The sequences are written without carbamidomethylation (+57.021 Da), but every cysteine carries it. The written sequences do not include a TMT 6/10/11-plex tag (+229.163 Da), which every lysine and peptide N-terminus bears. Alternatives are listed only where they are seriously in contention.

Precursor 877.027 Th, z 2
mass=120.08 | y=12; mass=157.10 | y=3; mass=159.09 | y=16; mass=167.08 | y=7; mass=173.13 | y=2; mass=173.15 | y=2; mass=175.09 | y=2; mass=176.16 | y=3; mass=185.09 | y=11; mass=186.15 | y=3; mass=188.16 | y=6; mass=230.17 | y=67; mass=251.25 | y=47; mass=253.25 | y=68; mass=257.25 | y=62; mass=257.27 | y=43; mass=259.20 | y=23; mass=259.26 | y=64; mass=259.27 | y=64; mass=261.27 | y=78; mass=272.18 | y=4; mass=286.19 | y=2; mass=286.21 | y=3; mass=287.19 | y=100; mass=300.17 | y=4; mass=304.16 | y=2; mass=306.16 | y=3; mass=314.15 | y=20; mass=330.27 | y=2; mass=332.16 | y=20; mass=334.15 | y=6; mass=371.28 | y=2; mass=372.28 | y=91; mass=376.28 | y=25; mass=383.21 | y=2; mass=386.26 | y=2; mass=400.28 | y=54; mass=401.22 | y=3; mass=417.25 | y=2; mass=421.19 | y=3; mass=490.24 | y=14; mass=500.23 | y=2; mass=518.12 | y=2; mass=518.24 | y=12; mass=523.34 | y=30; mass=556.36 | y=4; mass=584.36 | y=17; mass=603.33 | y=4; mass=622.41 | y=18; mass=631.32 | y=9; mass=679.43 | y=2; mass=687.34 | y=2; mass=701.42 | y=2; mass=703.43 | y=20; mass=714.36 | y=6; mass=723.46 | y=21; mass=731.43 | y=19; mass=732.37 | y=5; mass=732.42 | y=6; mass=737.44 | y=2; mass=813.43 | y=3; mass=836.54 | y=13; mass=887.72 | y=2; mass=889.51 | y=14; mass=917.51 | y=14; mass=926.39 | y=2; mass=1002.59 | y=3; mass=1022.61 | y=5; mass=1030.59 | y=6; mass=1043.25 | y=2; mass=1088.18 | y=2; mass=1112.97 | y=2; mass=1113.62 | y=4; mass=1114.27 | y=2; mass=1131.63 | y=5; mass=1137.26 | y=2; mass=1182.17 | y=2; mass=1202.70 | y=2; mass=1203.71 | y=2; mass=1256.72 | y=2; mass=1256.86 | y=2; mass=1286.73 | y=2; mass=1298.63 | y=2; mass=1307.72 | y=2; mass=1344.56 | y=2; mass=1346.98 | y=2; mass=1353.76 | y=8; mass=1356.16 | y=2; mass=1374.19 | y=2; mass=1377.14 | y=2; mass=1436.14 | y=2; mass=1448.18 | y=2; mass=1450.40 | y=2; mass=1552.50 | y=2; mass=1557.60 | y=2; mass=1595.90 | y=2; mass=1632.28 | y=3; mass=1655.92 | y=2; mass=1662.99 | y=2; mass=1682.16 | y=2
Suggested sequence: GIPSFWLTVFK, very strong
Mods: only the fixed ones
Theoretical neutral mass: 1752.0380 Da
Share of listed intensity explained: 52%
Bonds covered: 10 of 10
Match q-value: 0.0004
Precursor neutral mass: 1752.039 Da
Peak identities: imm. F 120.08; imm. W 159.09; tag ion 230.17; a1 259.20; b1 287.19; int(PSF-H2O) 314.15; int(PSF) 332.16; a2 372.28; y1 376.28; int(WLT-H2O) 383.21; b2 400.28; int(WLT) 401.22; int(SFW) 421.19; int(PSFW) 518.24; y2 523.34; a4 556.36; b4 584.36; y3 622.41; int(PSFWL) 631.32; a5 703.43; y4 723.46; b5 731.43; int(PSFWLT) 732.37; y5 836.54; a6 889.51; b6 917.51; y6 1022.61; b7 1030.59; b8 1131.63; y8 1256.72

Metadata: Origin (species): Mytilus galloprovincialis. Experimental condition: material: oocytes; multiplexed conditions: seawater control, DMSO 1.5 M, ethylene glycol 1.5 M, each cryoprotectant with flash freezing or monitored slow freezing; fraction: 8. The digestion used trypsin. Measurements were performed with LTQ Orbitrap Elite as the instrument.